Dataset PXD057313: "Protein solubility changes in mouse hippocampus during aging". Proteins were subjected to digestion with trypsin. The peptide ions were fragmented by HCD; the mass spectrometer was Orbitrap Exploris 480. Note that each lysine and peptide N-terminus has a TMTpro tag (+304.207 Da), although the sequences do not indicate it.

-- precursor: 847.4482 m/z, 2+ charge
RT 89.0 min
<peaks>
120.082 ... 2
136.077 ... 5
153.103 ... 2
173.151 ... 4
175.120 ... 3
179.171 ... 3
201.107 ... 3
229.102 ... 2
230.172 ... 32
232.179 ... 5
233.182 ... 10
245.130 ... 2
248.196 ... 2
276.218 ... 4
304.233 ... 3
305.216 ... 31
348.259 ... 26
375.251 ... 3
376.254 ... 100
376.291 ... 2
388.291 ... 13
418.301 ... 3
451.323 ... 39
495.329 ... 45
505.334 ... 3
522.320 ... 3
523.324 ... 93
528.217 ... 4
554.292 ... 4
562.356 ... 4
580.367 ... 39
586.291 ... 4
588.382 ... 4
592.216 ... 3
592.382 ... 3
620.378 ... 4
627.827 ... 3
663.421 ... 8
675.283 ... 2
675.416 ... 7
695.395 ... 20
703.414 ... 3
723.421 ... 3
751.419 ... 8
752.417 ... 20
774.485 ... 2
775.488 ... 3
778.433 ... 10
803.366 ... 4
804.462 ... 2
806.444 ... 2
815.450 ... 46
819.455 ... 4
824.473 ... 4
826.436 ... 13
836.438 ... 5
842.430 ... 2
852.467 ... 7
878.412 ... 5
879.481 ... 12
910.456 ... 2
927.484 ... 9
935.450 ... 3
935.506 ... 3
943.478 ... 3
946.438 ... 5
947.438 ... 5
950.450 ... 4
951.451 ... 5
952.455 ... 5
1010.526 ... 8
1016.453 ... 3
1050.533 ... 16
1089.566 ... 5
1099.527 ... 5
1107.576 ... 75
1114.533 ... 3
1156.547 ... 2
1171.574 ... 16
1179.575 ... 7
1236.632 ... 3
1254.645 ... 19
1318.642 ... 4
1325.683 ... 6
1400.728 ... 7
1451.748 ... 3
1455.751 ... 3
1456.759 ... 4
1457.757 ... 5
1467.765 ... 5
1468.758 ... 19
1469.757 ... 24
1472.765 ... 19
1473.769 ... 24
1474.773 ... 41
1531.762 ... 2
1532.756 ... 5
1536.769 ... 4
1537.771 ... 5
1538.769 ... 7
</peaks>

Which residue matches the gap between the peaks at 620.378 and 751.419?
The match is methionine (M): gap 131.041, residue mass 131.040.

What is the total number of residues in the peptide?
Number of residues: 9.

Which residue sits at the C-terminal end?
It is lysine (K).

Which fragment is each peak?
451.32 = y1, 580.37 = y2, 695.40 = y3, 842.43 = y4, 943.48 = y5, 1171.57 = y7, 586.29 = y7(2+), 1318.64 = y8, 376.25 = b1, 523.32 = b2, 620.38 = b3, 751.42 = b4, 852.47 = b5, 1114.53 = b7, 562.36 = y2-18, 778.43 = y4-64, 879.48 = y5-64, 1010.53 = y6-64, 1107.58 = y7-64, 554.29 = y7-64(2+), 1254.65 = y8-64, 935.51 = b6-64, 1050.53 = b7-64, 1179.58 = b8-64, 348.26 = a1, 495.33 = a2, 592.38 = a3, 723.42 = a4, 824.47 = a5, 815.45 = prec-64(2+), 592.22 = internal PMTM(+15.99)D, 120.08 = imm(F), 305.22 = intact tag

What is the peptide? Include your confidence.
AFPMTM(+15.99)DEK (prob. 95%) or AFPM(+15.99)TMDEK (prob. 5%)
The fragments leave the site open.